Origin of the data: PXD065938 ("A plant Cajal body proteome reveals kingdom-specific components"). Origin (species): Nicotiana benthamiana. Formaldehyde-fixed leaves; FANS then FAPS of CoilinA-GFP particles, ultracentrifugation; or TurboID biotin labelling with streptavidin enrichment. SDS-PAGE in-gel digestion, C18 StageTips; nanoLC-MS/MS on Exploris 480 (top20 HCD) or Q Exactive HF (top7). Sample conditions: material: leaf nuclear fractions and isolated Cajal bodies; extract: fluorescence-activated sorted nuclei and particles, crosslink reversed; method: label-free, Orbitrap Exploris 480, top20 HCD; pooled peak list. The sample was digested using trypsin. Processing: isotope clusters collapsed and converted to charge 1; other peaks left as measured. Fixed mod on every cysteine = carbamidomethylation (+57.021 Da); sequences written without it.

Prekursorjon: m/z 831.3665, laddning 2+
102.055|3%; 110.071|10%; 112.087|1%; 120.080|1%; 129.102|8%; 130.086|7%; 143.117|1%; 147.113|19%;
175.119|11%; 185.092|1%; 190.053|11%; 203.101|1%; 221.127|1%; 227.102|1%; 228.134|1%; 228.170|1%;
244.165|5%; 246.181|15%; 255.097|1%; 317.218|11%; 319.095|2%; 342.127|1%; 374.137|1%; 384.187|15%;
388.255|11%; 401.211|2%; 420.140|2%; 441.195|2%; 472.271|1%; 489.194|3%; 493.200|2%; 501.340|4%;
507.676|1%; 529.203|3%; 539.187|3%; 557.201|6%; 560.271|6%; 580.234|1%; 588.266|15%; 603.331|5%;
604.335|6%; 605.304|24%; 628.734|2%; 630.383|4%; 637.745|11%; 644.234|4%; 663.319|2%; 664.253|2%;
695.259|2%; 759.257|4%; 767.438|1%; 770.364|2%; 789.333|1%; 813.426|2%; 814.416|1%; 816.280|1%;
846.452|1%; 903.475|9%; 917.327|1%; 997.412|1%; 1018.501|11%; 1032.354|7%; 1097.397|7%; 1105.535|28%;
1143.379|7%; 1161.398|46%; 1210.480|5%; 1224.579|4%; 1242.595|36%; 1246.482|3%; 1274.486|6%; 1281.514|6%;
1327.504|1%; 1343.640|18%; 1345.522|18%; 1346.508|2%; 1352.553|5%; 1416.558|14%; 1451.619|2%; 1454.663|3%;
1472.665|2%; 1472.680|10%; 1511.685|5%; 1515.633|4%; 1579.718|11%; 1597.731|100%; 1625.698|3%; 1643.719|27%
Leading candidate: (ac)-M(ox)ETHSDGTDEIAAVK 0.99
Molecular formula: C67H108N18O29S
Calculated mass: 1660.7250 Da
Precursor error: -4.0 ppm
Matched intensity: 60%
Cleavages seen: 14 of 14
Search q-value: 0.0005
Observed mass: 1660.718 Da
Residues whose order the peaks leave open: none
Fragment matches: 102.06 is imm E; 110.07 is imm H; 129.10 is y1-H2O; 130.09 is y1-NH3; 147.11 is y1; 190.05 is b1; 228.17 is y2-H2O; 246.18 is y2; 255.10 is b2-CH4SO; 317.22 is y3; 319.10 is b2; 388.26 is y4; 420.14 is b3; 493.20 is b4-CH4SO; 501.34 is y5; 507.68 is b9-H2O++; 529.20 is a4; 539.19 is b4-H2O; 557.20 is b4; 580.23 is b5-CH4SO; 628.73 is b11-H2O++; 630.38 is y6; 637.75 is b11++; 644.23 is b5; 663.32 is y13-H2O++; 664.25 is b12-H2O++; 695.26 is b6-CH4SO; 759.26 is b6; 816.28 is b7; 846.45 is y8; 903.48 is y9; 917.33 is b8; 1018.50 is y10; 1032.35 is b9; 1097.40 is b10-CH4SO; 1105.54 is y11; 1143.38 is b10-H2O; 1161.40 is b10; 1210.48 is b11-CH4SO; 1224.58 is y12-H2O; 1242.60 is y12; 1246.48 is a11; 1274.49 is b11; 1281.51 is b12-CH4SO; 1327.50 is b12-H2O; 1343.64 is y13; 1345.52 is b12; 1352.55 is b13-CH4SO; 1416.56 is b13; 1451.62 is b14-CH4SO; 1454.66 is y14-H2O; 1472.68 is y14; 1515.63 is b14